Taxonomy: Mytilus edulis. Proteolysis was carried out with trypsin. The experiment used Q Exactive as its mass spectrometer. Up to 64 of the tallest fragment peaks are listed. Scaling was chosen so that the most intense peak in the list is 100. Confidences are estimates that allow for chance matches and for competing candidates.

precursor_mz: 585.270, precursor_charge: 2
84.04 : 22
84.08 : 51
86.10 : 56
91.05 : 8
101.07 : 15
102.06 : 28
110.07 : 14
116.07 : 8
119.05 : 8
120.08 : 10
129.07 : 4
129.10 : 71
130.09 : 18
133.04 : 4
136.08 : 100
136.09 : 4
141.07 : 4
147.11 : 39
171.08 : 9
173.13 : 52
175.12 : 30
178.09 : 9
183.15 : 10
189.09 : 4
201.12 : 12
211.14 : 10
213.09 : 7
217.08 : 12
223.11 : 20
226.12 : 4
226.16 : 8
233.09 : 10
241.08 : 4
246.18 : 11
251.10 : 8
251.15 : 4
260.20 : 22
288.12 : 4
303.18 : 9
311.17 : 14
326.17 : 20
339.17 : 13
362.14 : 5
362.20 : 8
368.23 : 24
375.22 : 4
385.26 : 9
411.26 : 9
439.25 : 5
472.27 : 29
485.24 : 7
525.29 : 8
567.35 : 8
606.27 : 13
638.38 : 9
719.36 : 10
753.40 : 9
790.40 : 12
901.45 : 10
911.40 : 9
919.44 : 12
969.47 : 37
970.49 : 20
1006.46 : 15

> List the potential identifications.
YSEALEDTNK, secure, 99%

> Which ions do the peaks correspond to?
147.11: y1 +K
362.20: y3 +TN
606.27: y5 +ED
719.36: y6 +L
790.40: y7 +A
919.44: y8 +E
1006.46: y9 +S
251.10: b2 +YS
129.10: y1-H2O
130.09: y1-NH3
233.09: b2-H2O
362.14: b3-H2O
223.11: a2
288.12: SEA internal
84.04: immonium E-H2O
84.08: immonium K-NH3
86.10: immonium L/I
102.06: immonium E
136.08: immonium Y

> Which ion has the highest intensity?
The ion immonium Y gives the peak at m/z 136.08; it corresponds to the immonium ion of tyrosine.

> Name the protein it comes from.
SUGT1 (MEDL_30194, A0A8S3S513), residues 54 to 63.